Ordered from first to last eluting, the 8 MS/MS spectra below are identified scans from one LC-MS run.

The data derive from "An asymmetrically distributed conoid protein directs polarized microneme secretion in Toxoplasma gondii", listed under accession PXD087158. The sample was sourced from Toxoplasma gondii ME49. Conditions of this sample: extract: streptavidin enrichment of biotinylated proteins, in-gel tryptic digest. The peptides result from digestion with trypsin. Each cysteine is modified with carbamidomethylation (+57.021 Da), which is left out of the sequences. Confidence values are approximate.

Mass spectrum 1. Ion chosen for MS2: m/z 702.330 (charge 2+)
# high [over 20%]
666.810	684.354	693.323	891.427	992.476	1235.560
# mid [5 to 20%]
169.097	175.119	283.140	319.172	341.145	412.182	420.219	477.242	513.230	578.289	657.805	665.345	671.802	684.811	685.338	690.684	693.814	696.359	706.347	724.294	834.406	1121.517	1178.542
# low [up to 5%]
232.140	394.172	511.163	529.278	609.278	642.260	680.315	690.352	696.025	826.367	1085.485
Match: APGGETGQQTGTSGR
Conf.: 99%
Elemental formula: C54H90N20O24; Theoretical neutral mass: 1402.6437 Da; Protein's organism: Toxoplasma gondii
Assigned peaks: b2 = 169.097; y1 = 175.119; y2 = 232.140; b4 = 283.140; y3 = 319.172; int(PGGE) = 341.145; b5-18 = 394.172; b5 = 412.182; y4 = 420.219; y5 = 477.242; b6 = 513.230; y6 = 578.289; y13-18(2+) = 609.278; y14-18(2+) = 657.805; y14(2+) = 666.810; prec-18(2+) = 693.323; prec-17(2+) = 693.814; y7 = 706.347; b9 = 826.367; y8 = 834.406; y9 = 891.427; y10 = 992.476; b12 = 1085.485; y11 = 1121.517; y12 = 1178.542; y13 = 1235.560

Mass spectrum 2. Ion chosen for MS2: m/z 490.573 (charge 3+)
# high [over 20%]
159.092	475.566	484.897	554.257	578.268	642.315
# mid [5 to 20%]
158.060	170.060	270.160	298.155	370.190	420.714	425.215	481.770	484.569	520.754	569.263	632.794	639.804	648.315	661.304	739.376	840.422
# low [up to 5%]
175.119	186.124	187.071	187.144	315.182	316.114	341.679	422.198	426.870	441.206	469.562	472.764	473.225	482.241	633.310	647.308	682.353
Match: WKDAETGKEYSR
Conf.: 99%
Elemental formula: C64H96N18O22; Theoretical neutral mass: 1468.6947 Da; Protein's organism: Toxoplasma gondii
Assigned peaks: Imm-W = 159.092; y1 = 175.119; int(GK) = 186.124; int(DA) = 187.071; b2-17 = 298.155; b2 = 315.182; int(DAE) = 316.114; y5(2+) = 341.679; y6(2+) = 370.190; y7(2+) = 420.714; y3 = 425.215; prec-18(3+) = 484.569; prec-17(3+) = 484.897; y9(2+) = 520.754; y4 = 554.257; y10-18(2+) = 569.263; y10(2+) = 578.268; y11-18(2+) = 633.310; y11(2+) = 642.315; y5 = 682.353; y6 = 739.376; y7 = 840.422

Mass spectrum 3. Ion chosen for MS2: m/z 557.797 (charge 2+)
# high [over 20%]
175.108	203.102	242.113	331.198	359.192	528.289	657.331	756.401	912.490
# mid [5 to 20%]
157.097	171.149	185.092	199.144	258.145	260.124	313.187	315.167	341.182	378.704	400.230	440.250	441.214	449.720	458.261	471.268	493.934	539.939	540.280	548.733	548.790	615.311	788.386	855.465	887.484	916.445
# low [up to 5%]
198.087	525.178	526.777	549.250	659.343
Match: TTGVVEGAPQR
Conf.: 99%
Elemental formula: C46H79N15O17; Theoretical neutral mass: 1113.5778 Da; Protein's organism: Toxoplasma gondii
Assigned peaks: int(GV) = 157.097; int(VV-28) = 171.149; a2 = 175.108; b2-18 = 185.092; int(VV) = 199.144; b2 = 203.102; b3-18 = 242.113; int(TGV) = 258.145; b3 = 260.124; a4 = 331.198; b4-18 = 341.182; b4 = 359.192; y7(2+) = 378.704; y3 = 400.230; b5-18 = 440.250; b5 = 458.261; y4 = 471.268; y5 = 528.289; prec-18(2+) = 548.790; y6 = 657.331; y7 = 756.401; y8 = 855.465; y9 = 912.490

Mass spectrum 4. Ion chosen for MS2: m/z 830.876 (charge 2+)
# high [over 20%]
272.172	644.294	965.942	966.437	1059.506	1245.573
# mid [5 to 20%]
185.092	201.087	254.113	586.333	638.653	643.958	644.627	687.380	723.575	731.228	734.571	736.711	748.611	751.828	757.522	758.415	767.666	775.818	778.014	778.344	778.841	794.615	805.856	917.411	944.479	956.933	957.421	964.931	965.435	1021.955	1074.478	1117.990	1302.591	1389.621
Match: EAASGGEDGEATGASVPR
Conf.: 99%
Elemental formula: C65H105N21O30; Theoretical neutral mass: 1659.7336 Da; Protein's organism: Toxoplasma gondii
Assigned peaks: b2 = 201.087; b3-18 = 254.113; y2 = 272.172; y6 = 586.333; y7 = 687.380; y8 = 758.415; y10 = 944.479; y11 = 1059.506; y13 = 1245.573; y14 = 1302.591; y15 = 1389.621

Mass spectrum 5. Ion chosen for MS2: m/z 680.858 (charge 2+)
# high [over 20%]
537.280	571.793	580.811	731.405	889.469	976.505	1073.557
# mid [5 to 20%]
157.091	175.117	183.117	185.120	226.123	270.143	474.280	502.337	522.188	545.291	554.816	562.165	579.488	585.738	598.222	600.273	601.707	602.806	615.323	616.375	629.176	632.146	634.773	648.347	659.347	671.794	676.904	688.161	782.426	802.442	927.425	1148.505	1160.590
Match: LSSPSSADAASVLR
Conf.: 99%
Elemental formula: C56H97N17O22; Theoretical neutral mass: 1359.6994 Da; Protein's organism: Toxoplasma gondii
Assigned peaks: y1 = 175.117; b3-18 = 270.143; y11(2+) = 537.280; y12-18(2+) = 571.793; y6 = 616.375; y7 = 731.405; y8 = 802.442; y9 = 889.469; y10 = 976.505; y11 = 1073.557; y12 = 1160.590

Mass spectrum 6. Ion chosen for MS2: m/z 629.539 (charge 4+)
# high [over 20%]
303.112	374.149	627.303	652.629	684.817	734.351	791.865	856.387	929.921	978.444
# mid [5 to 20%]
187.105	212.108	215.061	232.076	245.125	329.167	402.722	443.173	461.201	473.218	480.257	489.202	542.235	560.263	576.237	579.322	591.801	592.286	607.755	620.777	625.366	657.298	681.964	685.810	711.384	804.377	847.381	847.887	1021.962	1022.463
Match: ACAAVSPFEDVDASLCHPCRPR
Conf.: 99%
Elemental formula: C104H163N33O34S3; Theoretical neutral mass: 2514.1202 Da; Protein's organism: Toxoplasma gondii
Assigned peaks: b2 = 232.076; b3 = 303.112; b4 = 374.149; int(SPFE) = 461.201; b5 = 473.218; int(PFED) = 489.202; b6-18 = 542.235; y10(2+) = 627.303; y16(3+) = 652.629; b7 = 657.298; y11(2+) = 684.817; y12(2+) = 734.351; y13(2+) = 791.865; b8 = 804.377; y14-18(2+) = 847.381; y14-18(2+)+i = 847.887; y14(2+) = 856.387; y15(2+) = 929.921; y16(2+) = 978.444; y17(2+) = 1021.962; y17(2+)+i = 1022.463

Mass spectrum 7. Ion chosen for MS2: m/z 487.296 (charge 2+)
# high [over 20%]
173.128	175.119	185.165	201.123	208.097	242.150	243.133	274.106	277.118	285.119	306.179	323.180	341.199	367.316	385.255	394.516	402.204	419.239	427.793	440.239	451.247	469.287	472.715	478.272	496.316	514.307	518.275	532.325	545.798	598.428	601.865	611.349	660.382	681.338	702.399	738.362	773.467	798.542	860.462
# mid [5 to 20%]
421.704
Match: TVIQLPFR
Conf.: 99%
Elemental formula: C46H76N12O11; Theoretical neutral mass: 972.5757 Da; Protein's organism: Toxoplasma gondii
Assigned peaks: a2 = 173.128; y1 = 175.119; b2 = 201.123; y3 = 419.239; y4 = 532.325; y5 = 660.382; y6 = 773.467

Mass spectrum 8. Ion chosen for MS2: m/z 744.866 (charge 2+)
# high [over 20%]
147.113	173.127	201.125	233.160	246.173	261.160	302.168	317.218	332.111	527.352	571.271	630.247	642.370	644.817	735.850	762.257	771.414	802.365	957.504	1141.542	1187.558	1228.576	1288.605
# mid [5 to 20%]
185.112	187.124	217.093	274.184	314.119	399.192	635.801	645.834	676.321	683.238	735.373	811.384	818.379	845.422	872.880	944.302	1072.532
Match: IFSPELSEFYEK
Conf.: 90%
Elemental formula: C71H101N13O22; Theoretical neutral mass: 1487.7184 Da; Protein's organism: Toxoplasma gondii
Assigned peaks: y1 = 147.113; b2 = 261.160; y9(2+) = 571.271; y6 = 802.365; y9 = 1141.542; y10 = 1228.576